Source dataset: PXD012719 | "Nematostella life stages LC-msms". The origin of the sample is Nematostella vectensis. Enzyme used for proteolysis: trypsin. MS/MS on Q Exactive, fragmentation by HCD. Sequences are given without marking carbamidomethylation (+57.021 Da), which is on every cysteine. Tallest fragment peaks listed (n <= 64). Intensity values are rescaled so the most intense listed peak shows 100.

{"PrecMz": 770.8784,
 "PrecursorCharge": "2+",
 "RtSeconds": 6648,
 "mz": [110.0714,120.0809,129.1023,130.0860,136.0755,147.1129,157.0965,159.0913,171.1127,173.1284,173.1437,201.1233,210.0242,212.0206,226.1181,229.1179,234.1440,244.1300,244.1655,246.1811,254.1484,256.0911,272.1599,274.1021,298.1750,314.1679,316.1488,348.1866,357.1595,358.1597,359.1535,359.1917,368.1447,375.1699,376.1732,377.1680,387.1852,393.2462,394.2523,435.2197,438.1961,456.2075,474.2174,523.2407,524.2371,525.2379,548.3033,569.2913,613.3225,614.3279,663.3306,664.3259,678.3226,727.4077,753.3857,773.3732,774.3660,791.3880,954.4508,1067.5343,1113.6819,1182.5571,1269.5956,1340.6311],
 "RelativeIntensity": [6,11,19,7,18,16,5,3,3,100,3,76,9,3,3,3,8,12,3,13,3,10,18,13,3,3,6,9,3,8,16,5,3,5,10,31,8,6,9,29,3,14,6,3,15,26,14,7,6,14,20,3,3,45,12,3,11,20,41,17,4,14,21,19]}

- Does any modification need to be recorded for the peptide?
  Modifications to report: none.

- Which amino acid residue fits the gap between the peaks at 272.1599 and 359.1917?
  The separation is 87.0318, consistent with serine (S) at residue mass 87.0320.

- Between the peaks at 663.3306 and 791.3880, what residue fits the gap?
  A residue mass of 128.0586, that of glutamine (Q), matches the observed gap of 128.0574.

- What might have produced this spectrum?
  SLASDLYQDLSNSK (prob. 0.99)

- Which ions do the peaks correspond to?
  129.1023 → y1-H2O
130.0860 → y1-NH3
136.0755 → Y immonium
147.1129 → y1
173.1284 → a2
201.1233 → b2
229.1179 → internal-DL
234.1440 → y2
244.1655 → a3
254.1484 → b3-H2O
256.0911 → internal-ASD-H2O
272.1599 → b3
274.1021 → internal-ASD
316.1488 → internal-SDL
348.1866 → y3
359.1917 → b4
387.1852 → internal-LASD
435.2197 → y4
456.2075 → b5-H2O
474.2174 → b5
548.3033 → y5
569.2913 → b6-H2O
663.3306 → y6
773.3732 → y7-H2O
774.3660 → y7-NH3
791.3880 → y7
954.4508 → y8
1067.5343 → y9
1182.5571 → y10
1269.5956 → y11
1340.6311 → y12

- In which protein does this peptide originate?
  Sugar phosphate phosphatase (NEMVEDRAFT_v1g163606, A7RWT7), residues 340 to 353.

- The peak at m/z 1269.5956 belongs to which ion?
  m/z 1269.5956 is identified as y11, representing the last 11 residues (SDLYQDLSNSK), charge 1+.

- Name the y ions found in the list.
  y1, y2, y3, y4, y5, y6, y7, y8, y9, y10, y11 and y12.